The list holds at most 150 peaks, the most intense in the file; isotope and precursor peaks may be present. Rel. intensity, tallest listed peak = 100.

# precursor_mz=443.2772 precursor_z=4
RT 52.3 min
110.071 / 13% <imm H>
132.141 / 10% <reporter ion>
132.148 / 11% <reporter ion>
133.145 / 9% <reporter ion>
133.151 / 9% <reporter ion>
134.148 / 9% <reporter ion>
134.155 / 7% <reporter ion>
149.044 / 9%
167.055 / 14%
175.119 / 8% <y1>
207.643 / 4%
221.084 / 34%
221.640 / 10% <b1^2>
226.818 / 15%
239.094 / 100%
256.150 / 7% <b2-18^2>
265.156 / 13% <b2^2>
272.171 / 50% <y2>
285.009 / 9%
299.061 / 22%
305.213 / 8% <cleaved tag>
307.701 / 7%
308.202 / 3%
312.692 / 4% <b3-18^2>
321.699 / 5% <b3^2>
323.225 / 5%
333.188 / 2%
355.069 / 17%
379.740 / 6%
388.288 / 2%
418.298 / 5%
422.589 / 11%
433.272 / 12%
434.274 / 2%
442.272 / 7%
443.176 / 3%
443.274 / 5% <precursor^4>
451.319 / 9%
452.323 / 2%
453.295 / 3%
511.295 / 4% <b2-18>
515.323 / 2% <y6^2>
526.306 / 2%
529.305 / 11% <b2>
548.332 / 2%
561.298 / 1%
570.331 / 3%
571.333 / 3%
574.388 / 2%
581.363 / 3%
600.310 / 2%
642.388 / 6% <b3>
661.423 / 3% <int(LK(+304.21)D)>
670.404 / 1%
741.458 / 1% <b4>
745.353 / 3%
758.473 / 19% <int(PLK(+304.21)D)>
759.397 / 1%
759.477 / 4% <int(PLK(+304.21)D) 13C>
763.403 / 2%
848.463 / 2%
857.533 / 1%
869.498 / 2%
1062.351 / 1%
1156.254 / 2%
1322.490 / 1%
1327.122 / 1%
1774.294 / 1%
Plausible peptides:
1) (+304.21)-HSLVPLK(+304.21)DPR (prob. 99%)
Mods: a TMTpro tag on the N-terminus and a TMTpro tag on K7; Molecular formula: C68[13C]14H138N18[15N]4O20; Precursor mass error: -0.7 ppm; Intensity explained: 40%; Backbone bonds with an ion: 6 of 9

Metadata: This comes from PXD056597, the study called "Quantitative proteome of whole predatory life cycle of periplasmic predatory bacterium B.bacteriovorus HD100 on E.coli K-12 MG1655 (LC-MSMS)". The biological material was derived from Bdellovibrio bacteriovorus HD100. Conditions of this sample: strain: HD100 and K-12 MG1655; material: cell pellet; genotype: wild type; medium: Ca/HEPES buffer. The proteins had been digested by trypsin. Spectrometer: Orbitrap Fusion Lumos.